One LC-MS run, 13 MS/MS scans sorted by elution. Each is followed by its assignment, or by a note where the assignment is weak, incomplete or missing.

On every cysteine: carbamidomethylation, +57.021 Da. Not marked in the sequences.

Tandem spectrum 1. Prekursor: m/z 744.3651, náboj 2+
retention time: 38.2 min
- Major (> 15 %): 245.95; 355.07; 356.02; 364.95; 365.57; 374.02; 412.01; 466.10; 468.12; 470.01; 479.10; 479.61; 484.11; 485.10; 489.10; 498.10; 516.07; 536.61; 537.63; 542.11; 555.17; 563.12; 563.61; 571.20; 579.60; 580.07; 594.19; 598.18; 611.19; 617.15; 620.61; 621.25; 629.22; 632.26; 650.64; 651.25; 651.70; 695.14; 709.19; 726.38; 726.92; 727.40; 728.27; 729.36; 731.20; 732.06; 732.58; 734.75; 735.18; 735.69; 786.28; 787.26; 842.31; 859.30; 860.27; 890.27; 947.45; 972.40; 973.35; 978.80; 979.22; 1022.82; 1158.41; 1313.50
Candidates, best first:
- ETVWIQNQN(deam)QAR: highly likely
PTMs: deamidation on N9
Calculated monoisotopic mass: 1486.7165 Da
Precursor error: -0.5 ppm
Precursor neutral mass: 1486.716 Da
Ions assigned: 245.95 y2; 374.02 y3; 489.10 y4; 498.10 b4-18; 516.07 b4; 579.60 y9^2; 611.19 b5-18; 617.15 y5; 629.22 b5; 731.20 y6; 732.06 y6 iso1; 735.18 p-18^2; 842.31 y7-17; 859.30 y7; 860.27 y7 iso1; 972.40 y8; 973.35 y8 iso1; 1158.41 y9; 1313.50 b11

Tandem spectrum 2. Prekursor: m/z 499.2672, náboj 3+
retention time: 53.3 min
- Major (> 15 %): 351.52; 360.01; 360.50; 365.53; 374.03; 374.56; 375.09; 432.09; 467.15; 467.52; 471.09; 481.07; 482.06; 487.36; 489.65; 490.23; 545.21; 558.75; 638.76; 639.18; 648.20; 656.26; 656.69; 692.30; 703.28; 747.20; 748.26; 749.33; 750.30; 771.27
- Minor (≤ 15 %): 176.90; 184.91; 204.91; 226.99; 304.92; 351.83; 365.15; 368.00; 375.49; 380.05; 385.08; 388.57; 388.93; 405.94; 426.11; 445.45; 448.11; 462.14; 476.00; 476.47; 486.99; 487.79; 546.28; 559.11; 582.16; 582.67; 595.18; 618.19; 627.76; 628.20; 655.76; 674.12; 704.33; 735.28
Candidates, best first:
- IEHPNGVGFLN(deam)AVK: highly likely
PTMs: deamidation on N11
Calculated monoisotopic mass: 1494.7831 Da
Precursor error: -2.2 ppm
Precursor neutral mass: 1494.780 Da
Ions assigned: 374.03 b7^2; 380.05 b3; 432.09 y4; 545.21 y5; 546.28 y5 iso1; 558.75 y11^2; 648.20 b6; 692.30 y6; 747.20 b7; 748.26 b7 iso1; 749.33 y7; 750.30 y7 iso1

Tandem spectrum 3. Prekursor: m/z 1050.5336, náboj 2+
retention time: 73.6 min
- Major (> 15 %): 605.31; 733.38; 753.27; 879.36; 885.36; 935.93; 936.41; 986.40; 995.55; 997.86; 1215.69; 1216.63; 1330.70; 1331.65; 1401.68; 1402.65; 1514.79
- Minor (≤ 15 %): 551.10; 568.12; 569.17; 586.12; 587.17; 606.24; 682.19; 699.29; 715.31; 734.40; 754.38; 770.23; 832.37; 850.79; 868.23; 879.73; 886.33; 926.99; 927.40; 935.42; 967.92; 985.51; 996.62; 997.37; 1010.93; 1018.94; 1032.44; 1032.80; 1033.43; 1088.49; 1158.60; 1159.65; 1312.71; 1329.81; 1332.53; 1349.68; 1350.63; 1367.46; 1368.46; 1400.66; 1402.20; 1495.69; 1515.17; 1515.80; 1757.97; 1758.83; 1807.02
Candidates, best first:
- NDLGGELAN(deam)GYYVKPTIFK: almost certain
PTMs: deamidation on N9
Calculated monoisotopic mass: 2099.0575 Da
Precursor error: -2.3 ppm
Precursor neutral mass: 2099.053 Da
Ions assigned: 568.12 b6-18; 586.12 b6; 605.31 y5; 606.24 y5 iso1; 682.19 b7-17; 699.29 b7; 715.31 y6-18; 733.38 y6; 734.40 y6 iso1; 753.27 b8-17; 754.38 b8-17 iso1; 770.23 b8; 832.37 y7; 868.23 b9-17; 879.36 y16^2; 885.36 b9; 886.33 b9 iso1; 926.99 y17-18^2; 935.93 y17^2; 995.55 y8; 996.62 y8 iso1; 1088.49 b11-17; 1158.60 y9; 1159.65 y9 iso1; 1215.69 y10; 1216.63 y10 iso1; 1312.71 y11-18; 1330.70 y11; 1331.65 y11 iso1; 1349.68 b13-18; 1367.46 b13; 1368.46 b13 iso1; 1401.68 y12; 1495.69 b14; 1514.79 y13; 1757.97 y16; 1758.83 y16 iso1; 1807.02 b17

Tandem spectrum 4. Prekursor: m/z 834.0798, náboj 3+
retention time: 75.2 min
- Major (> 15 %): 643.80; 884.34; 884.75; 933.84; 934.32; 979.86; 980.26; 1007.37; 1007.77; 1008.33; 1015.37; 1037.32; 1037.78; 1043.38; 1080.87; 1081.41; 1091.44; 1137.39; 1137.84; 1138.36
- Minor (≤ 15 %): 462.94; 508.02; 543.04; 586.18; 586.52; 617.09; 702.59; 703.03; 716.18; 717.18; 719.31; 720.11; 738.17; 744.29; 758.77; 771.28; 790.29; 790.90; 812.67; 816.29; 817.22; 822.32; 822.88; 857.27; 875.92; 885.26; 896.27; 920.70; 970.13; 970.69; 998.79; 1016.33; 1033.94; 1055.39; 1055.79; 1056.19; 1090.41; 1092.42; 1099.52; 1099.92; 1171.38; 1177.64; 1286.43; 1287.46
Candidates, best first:
- MGNLAFVGSHSIN(deam)GVSALHTDLMK: almost certain
PTMs: deamidation on N13
Calculated monoisotopic mass: 2499.2250 Da
Precursor error: -3.0 ppm
Precursor neutral mass: 2499.218 Da
Ions assigned: 508.02 b10^2; 586.52 y11^2; 643.80 y12^2; 744.29 y6; 790.29 b8; 812.67 y15^2; 822.88 b17^2; 857.27 y7; 884.34 y17^2; 933.84 y18^2; 1007.37 y19^2; 1015.37 y9; 1016.33 y9 iso1; 1043.38 y20^2; 1055.79 b21^2; 1099.52 y21^2; 1171.38 y11; 1177.64 b23^2

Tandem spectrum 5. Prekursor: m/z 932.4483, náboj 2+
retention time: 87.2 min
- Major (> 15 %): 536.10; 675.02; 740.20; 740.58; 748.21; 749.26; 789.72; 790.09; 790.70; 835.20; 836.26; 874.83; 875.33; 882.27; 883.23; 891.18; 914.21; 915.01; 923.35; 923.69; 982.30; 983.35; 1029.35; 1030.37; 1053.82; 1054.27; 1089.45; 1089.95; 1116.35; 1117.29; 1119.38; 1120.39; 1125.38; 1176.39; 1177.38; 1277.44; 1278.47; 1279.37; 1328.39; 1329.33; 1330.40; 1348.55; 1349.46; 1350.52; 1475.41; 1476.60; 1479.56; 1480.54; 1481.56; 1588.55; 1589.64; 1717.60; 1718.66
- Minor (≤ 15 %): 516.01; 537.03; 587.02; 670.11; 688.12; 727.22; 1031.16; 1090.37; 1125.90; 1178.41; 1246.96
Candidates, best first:
- N(deam)GLVMATGHFSPDFLEK: almost certain
PTMs: deamidation on N1
Calculated monoisotopic mass: 1862.8873 Da
Precursor error: -2.8 ppm
Precursor neutral mass: 1862.882 Da
Ions assigned: 516.01 b5; 536.10 y4; 537.03 y4 iso1; 587.02 b6; 670.11 b7-18; 688.12 b7; 727.22 b8-18; 740.20 y13^2; 748.21 y6; 749.26 y6 iso1; 789.72 y14^2; 835.20 y7; 836.26 y7 iso1; 874.83 y16^2; 882.27 b9; 883.23 b9 iso1; 923.35 p-18^2; 982.30 y8; 983.35 y8 iso1; 1029.35 b10; 1030.37 b10 iso1; 1116.35 b11; 1117.29 b11 iso1; 1119.38 y9; 1120.39 y9 iso1; 1176.39 y10; 1177.38 y10 iso1; 1277.44 y11; 1278.47 y11 iso1; 1328.39 b13; 1329.33 b13 iso1; 1348.55 y12; 1349.46 y12 iso1; 1475.41 b14; 1476.60 b14 iso1; 1479.56 y13; 1480.54 y13 iso1; 1588.55 b15; 1589.64 b15 iso1; 1717.60 b16; 1718.66 b16 iso1

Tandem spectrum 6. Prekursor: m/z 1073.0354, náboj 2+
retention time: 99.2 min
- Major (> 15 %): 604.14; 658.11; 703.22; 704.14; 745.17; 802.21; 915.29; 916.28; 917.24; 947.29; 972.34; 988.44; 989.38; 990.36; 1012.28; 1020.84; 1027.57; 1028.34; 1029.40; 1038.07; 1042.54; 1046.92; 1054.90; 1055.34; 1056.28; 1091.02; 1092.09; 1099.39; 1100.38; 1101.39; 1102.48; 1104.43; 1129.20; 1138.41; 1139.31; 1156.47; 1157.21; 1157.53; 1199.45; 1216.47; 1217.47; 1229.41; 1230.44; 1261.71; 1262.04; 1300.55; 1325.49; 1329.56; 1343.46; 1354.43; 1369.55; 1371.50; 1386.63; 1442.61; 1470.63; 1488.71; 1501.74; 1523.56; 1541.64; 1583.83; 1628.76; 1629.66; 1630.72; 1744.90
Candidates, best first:
- EDATVENGLN(deam)IWVVSDNLR: more likely than not
Precursor neutral mass: 2144.056 Da
Ions assigned: 604.14 y5; 703.22 y6; 802.21 y7; 915.29 y16^2; 988.44 y8; 1199.45 y10-17; 1216.47 y10; 1217.47 y10 iso1; 1325.49 b12-18; 1329.56 y11; 1343.46 b12; 1369.55 y12-17; 1386.63 y12; 1442.61 b13; 1523.56 b14-18; 1541.64 b14; 1628.76 b15; 1629.66 y14; 1630.72 y14 iso1

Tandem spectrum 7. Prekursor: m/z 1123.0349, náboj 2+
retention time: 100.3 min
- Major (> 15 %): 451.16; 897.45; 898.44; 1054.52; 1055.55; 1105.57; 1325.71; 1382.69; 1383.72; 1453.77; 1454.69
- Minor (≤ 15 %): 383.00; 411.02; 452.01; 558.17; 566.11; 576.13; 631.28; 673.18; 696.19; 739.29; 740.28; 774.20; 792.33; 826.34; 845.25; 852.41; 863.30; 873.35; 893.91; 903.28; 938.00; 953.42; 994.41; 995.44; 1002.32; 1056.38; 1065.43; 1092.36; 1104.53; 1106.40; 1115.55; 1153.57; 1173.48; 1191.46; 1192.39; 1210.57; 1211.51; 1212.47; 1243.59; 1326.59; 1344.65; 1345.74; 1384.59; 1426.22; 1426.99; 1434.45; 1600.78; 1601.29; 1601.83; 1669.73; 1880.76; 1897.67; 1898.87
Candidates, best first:
- ETVEWFAGN(deam)GVTTLYEVGSGK: highly likely
PTMs: deamidation on N9
Calculated monoisotopic mass: 2244.0586 Da
Precursor error: -1.5 ppm
Precursor neutral mass: 2244.055 Da
Ions assigned: 558.17 y6-18; 576.13 y6; 739.29 y7; 740.28 y7 iso1; 774.20 b6-18; 792.33 b6; 845.25 b7-18; 852.41 y8; 863.30 b7; 893.91 y17^2; 953.42 y9; 1054.52 y10; 1055.55 y10 iso1; 1092.36 b10; 1153.57 y11; 1173.48 b11-18; 1191.46 b11; 1192.39 b11 iso1; 1210.57 y12; 1211.51 y12 iso1; 1325.71 y13; 1326.59 y13 iso1; 1382.69 y14; 1383.72 y14 iso1; 1453.77 y15; 1454.69 y15 iso1; 1600.78 y16; 1669.73 b15; 1880.76 b17-17; 1897.67 b17

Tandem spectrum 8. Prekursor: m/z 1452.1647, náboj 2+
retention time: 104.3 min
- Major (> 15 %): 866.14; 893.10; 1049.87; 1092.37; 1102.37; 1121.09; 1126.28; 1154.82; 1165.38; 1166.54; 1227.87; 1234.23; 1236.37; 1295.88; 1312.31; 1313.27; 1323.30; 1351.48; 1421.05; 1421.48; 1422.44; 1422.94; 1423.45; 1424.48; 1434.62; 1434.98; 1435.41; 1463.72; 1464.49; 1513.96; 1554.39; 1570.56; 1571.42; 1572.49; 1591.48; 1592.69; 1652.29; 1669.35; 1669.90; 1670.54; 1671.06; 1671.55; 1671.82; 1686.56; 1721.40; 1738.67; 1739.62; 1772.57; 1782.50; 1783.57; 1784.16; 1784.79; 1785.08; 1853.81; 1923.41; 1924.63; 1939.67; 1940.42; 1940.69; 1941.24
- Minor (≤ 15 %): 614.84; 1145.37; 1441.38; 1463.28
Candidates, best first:
- SDTEYGPLTGVIVMQFN(deam)ADNATDQTSK: more likely than not
- SDTEYGPLTGVIVMQFNADN(deam)ATDQTSK: less likely
Precursor neutral mass: 2902.315 Da
Ions assigned (top candidate): 1092.37 a11; 1102.37 b11-18; 1145.37 y22-18^2; 1154.82 y22^2; 1165.38 y11; 1166.54 y11 iso1; 1236.37 y23^2; 1312.31 y12; 1313.27 y12 iso1; 1554.39 y14-17; 1571.42 y14; 1591.48 b15; 1670.54 y15; 1738.67 b16; 1783.57 y16; 1939.67 y18

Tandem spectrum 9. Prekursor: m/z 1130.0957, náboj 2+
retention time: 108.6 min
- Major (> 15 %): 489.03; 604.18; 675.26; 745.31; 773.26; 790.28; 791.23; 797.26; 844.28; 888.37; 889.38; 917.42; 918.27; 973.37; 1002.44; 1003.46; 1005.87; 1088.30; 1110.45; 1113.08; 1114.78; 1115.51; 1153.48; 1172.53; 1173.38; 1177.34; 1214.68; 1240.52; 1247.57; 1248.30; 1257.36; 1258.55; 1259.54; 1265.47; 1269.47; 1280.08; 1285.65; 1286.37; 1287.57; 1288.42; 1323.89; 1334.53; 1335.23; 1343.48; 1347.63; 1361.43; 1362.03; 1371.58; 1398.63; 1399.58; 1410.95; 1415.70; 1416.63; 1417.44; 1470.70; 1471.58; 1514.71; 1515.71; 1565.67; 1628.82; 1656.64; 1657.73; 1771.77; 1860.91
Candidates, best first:
- ADAIGGFLVENGILVDAN(deam)GTALK: highly likely
PTMs: deamidation on N18
Calculated monoisotopic mass: 2258.1794 Da
Precursor error: -1.1 ppm
Precursor neutral mass: 2258.177 Da
Ions assigned: 604.18 y6; 675.26 y7; 745.31 b8; 773.26 y8-17; 790.28 y8; 791.23 y8 iso1; 844.28 b9; 888.37 y17^2; 889.38 y9; 973.37 b10; 1002.44 y10; 1003.46 y10 iso1; 1115.51 y11; 1172.53 y12; 1173.38 y12 iso1; 1240.52 b13-17; 1269.47 y13-17; 1398.63 y14-17; 1399.58 y14-17 iso1; 1415.70 y14; 1514.71 y15

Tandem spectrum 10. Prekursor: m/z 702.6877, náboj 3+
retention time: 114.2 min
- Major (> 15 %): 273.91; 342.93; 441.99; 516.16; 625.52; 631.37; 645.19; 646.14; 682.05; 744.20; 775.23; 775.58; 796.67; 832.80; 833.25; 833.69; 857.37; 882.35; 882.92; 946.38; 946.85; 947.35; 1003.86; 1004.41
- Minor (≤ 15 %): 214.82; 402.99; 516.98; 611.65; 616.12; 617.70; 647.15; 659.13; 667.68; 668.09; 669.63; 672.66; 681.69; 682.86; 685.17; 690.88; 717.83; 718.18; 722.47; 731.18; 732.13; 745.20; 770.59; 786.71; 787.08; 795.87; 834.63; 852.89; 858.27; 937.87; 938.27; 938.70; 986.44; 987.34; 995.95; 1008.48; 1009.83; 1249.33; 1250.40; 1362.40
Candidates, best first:
- VDQVDDAELLELVELEVR with a sodium ion in place of a proton (+21.982 Da) (unlocalised): highly likely
Precursor neutral mass: 2105.041 Da
Ions assigned: 214.82 b2; 273.91 y2; 342.93 b3; 402.99 y3; 441.99 b4; 516.16 y4; 516.98 y4 iso1; 616.12 b11-18^2; 625.52 b11^2; 645.19 y5; 646.14 y5 iso1; 672.66 b12-18^2; 681.69 b12^2; 717.83 y12^2; 731.18 b13^2; 744.20 y6; 745.20 y6 iso1; 775.23 y13^2; 786.71 b14-18^2; 795.87 b14^2; 833.25 y14^2; 857.37 y7; 858.27 y7 iso1; 882.92 y15^2; 946.85 y16^2; 986.44 y8; 1004.41 y17^2; 1249.33 b11; 1250.40 b11 iso1; 1362.40 b12

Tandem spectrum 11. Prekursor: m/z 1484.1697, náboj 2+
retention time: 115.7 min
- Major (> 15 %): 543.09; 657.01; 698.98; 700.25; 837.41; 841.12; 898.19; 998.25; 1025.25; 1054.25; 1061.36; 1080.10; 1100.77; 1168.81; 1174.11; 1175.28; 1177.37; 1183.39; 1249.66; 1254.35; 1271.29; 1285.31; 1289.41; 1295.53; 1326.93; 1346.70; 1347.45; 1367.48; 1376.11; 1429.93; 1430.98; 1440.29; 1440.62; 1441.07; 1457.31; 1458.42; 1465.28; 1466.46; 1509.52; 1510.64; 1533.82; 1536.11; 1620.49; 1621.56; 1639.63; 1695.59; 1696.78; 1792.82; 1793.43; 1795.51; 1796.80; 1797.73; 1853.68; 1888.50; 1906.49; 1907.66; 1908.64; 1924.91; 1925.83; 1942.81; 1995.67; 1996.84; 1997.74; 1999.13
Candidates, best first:
- SEFSYGWN(deam)AQTGEYGDLYAQGVIDPAK: about even
- SEFSYGWNAQ(deam)TGEYGDLYAQGVIDPAK: less likely
Precursor neutral mass: 2966.325 Da
Ions assigned (top candidate): 543.09 y5; 698.98 y7; 898.19 y9; 998.25 y19^2; 1025.25 b9-18; 1061.36 y10; 1177.37 y22^2; 1254.35 b11-18; 1289.41 y12; 1346.70 y13; 1376.11 y25^2; 1440.29 b13-18; 1440.62 y26^2; 1509.52 y14; 1510.64 y14 iso1; 1621.56 b14; 1695.59 y16; 1696.78 y16 iso1; 1793.43 b16; 1796.80 y17; 1797.73 y17 iso1; 1888.50 b17-18; 1906.49 b17; 1924.91 y18; 1995.67 y19; 1996.84 y19 iso1

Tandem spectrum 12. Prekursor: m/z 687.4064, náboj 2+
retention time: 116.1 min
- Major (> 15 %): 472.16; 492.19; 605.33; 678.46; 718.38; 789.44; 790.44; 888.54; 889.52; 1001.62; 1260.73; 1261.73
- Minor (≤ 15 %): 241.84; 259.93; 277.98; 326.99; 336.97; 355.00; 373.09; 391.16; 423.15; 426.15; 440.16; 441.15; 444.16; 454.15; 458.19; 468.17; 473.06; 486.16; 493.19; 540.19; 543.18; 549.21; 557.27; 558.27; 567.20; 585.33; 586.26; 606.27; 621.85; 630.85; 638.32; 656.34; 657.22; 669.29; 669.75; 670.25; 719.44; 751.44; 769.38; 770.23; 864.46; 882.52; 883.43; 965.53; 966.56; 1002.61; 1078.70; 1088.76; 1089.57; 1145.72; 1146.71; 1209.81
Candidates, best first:
- IN(deam)GSLVALLTIMK: almost certain
PTMs: deamidation on N2
Calculated monoisotopic mass: 1372.8000 Da
Precursor error: -1.3 ppm
Precursor neutral mass: 1372.798 Da
Ions assigned: 355.00 b4-18; 373.09 b4; 391.16 y3; 458.19 a5; 468.17 b5-18; 486.16 b5; 492.19 y4; 493.19 y4 iso1; 557.27 a6; 567.20 b6-18; 585.33 b6; 586.26 b6 iso1; 605.33 y5; 606.27 y5 iso1; 630.85 y12^2; 638.32 b7-18; 656.34 b7; 657.22 b7 iso1; 678.46 p-18^2; 718.38 y6; 719.44 y6 iso1; 751.44 b8-18; 769.38 b8; 770.23 b8 iso1; 789.44 y7; 790.44 y7 iso1; 864.46 b9-18; 882.52 b9; 883.43 b9 iso1; 888.54 y8; 889.52 y8 iso1; 965.53 b10-18; 1001.62 y9; 1002.61 y9 iso1; 1078.70 b11-18; 1088.76 y10; 1089.57 y10 iso1; 1145.72 y11; 1146.71 y11 iso1; 1209.81 b12-18; 1260.73 y12; 1261.73 y12 iso1

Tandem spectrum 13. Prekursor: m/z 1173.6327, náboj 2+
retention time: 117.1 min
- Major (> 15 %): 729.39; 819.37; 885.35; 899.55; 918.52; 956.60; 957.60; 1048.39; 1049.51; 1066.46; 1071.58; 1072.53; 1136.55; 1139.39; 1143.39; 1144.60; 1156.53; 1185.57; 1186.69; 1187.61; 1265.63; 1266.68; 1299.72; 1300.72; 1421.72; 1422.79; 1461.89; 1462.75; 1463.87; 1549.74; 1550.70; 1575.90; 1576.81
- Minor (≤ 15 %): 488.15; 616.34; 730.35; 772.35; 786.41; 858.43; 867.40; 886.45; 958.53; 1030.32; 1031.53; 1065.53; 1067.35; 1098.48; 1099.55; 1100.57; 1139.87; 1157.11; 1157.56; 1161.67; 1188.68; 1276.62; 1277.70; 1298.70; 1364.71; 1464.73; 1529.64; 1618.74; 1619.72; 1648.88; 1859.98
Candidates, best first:
- VDTLDEVIYLNN(deam)GGILQTVLR: highly likely
- VDTLDEVIYLN(deam)NGGILQTVLR: less likely
PTMs: deamidation on N12
Calculated monoisotopic mass: 2345.2478 Da
Precursor error: +1.3 ppm
Precursor neutral mass: 2345.251 Da
Ions assigned (top candidate): 488.15 y4; 616.34 y5; 729.39 y6; 730.35 y6 iso1; 772.35 b7; 867.40 b8-18; 885.35 b8; 886.45 b8 iso1; 899.55 y8; 956.60 y9; 1048.39 b9; 1066.46 y19^2; 1071.58 y10; 1072.53 y10 iso1; 1161.67 b10; 1185.57 y11; 1298.70 y12; 1461.89 y13

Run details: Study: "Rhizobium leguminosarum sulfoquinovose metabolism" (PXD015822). The biological material was derived from Rhizobium cf. leguminosarum. Conditions of this sample: material: whole cell lysate; treatment: sulfoquinovose. Protease: trypsin. Acquisition details: instrument LTQ Orbitrap Elite, fragmentation CID. Expect fragment mass errors of up to 0.5 m/z.